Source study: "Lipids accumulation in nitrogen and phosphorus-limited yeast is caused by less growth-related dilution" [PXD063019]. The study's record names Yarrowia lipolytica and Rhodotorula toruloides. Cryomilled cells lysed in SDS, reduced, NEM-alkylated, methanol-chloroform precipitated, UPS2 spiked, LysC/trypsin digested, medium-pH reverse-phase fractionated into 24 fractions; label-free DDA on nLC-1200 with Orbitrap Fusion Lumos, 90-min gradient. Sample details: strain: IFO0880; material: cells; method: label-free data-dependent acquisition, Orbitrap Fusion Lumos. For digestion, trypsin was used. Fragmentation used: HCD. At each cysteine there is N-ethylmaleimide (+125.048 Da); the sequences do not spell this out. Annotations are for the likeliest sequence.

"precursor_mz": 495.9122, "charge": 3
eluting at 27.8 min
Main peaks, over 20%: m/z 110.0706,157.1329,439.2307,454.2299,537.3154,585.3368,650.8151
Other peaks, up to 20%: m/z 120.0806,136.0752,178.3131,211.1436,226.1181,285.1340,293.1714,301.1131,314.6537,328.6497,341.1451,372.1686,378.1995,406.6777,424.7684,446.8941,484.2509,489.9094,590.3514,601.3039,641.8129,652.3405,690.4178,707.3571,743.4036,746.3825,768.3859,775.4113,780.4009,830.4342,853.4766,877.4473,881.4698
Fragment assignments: 585.3368 -> y5, 110.0706 -> Imm-H, 293.1714 -> y5++, 830.4342 -> y8, 285.1340 -> b2, 743.4036 -> y7, 489.9094 -> prec-H2O+++, 484.2509 -> y9++, 406.6777 -> b7-H2O++, 601.3039 -> y11++, 328.6497 -> b5++, 372.1686 -> b6++, 136.0752 -> Imm-Y, 120.0806 -> Imm-F
Best match: FHAYHSSAPELAR, probability 0.90
PTMs: none | Molecular formula: C67H96N20O19 | Calculated mass: 1484.7161 Da | Share of listed intensity explained: 29% | Cleavages seen: 5 of 12